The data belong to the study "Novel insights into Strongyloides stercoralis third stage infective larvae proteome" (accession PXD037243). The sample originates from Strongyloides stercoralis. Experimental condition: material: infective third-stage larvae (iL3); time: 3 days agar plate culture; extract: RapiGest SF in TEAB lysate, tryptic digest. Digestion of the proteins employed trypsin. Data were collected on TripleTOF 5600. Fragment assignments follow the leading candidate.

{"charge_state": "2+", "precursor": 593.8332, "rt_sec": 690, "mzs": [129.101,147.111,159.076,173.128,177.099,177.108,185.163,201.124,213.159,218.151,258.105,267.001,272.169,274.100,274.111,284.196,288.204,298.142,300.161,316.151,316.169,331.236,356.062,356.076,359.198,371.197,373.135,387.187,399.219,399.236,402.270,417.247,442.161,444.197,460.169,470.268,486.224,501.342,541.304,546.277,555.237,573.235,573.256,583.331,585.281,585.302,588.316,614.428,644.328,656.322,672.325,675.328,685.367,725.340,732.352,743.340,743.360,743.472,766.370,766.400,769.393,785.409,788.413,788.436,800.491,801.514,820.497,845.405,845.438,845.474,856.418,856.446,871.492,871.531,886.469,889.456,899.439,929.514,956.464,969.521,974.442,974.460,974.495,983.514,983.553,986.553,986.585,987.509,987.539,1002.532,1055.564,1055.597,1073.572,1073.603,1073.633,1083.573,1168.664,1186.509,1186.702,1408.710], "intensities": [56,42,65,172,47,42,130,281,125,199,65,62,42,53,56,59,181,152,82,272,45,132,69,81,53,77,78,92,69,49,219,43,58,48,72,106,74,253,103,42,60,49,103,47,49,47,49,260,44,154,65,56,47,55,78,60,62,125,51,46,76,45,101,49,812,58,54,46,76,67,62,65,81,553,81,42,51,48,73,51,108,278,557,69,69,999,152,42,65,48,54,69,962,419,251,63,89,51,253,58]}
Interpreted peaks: y1 147.11, y2 218.15, y3 331.24, y4 402.27, y5 501.34, y6 614.43, y7 743.47, y8 800.49, y9 871.53, y10 986.55, y11 1073.57, b2 201.12, b3 316.15, b4 387.19, b6 573.26, b8 785.41, b9 856.45, b10 969.52, y11-H2O 1055.56, b3-H2O 298.14, b6-H2O 555.24, a2 173.13, IV internal 213.16, IVA internal 284.20, AGEI internal 371.20, DAGE internal 373.14
Peptide call: ISDAGEIVAIAK
Certainty: 90%
Formula: C52H91N13O18 | Intensity explained: 50% | Bond coverage: 11 of 11 | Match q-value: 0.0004 | From protein: Ig-like domain-containing protein (A0A913I9R6) | Position in protein: 4027-4038 | Species: Strongyloides stercoralis | Residues the ladder does not order: none